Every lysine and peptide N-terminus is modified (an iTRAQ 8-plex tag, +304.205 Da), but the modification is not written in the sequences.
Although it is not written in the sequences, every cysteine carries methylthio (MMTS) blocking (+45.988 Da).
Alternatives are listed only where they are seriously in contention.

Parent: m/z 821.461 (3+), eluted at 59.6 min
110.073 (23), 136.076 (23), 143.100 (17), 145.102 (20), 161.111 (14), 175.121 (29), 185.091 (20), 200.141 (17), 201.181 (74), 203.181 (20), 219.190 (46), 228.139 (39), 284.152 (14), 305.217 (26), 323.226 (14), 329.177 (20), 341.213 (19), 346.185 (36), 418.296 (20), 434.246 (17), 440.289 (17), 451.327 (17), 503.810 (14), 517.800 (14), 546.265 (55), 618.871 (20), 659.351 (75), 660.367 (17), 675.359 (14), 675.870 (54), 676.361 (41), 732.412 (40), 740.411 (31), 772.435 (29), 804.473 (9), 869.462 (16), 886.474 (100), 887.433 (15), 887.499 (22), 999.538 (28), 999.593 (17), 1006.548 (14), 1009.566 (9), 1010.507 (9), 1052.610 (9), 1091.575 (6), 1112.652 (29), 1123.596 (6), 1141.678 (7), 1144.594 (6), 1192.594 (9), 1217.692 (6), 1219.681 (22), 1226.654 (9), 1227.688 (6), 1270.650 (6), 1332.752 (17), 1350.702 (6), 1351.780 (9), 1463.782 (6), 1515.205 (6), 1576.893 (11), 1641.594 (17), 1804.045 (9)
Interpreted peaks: 175.121 is y1, 305.217 is cleaved tag, 346.185 is y3, 517.800 is b6^2+, 546.265 is y5, 659.351 is y6, 675.870 is b9^2+, 732.412 is b10^2+, 772.435 is y7, 869.462 is y8-NH3, 886.474 is y8, 1006.548 is y18-NH3^2+, 1112.652 is y10, 1219.681 is b8-NH3, 1576.893 is b11, 1804.045 is b13
Sequences that fit:
- ERFSPLTTNLINLLAENGR - 99%
Formula: C101[13C]7H180N31[15N]O33; Calculated monoisotopic mass: 2461.3596 Da; Explained intensity: 40%; Cleavages seen: 9 of 18; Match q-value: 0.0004; Protein match: ATP synthase peripheral stalk subunit OSCP, mitochondrial (ATP5PO, P48047); Location: 99-117; Order not shown by the fragments: E1-L6, T7-N9, A15-E16, N17-G18

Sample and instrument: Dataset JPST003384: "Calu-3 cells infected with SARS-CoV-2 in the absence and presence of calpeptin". Origin (species): Homo sapiens. Sample details: strain: Calu-3; material: cells. Protein cleavage by trypsin. The instrument in this experiment was TripleTOF 5600.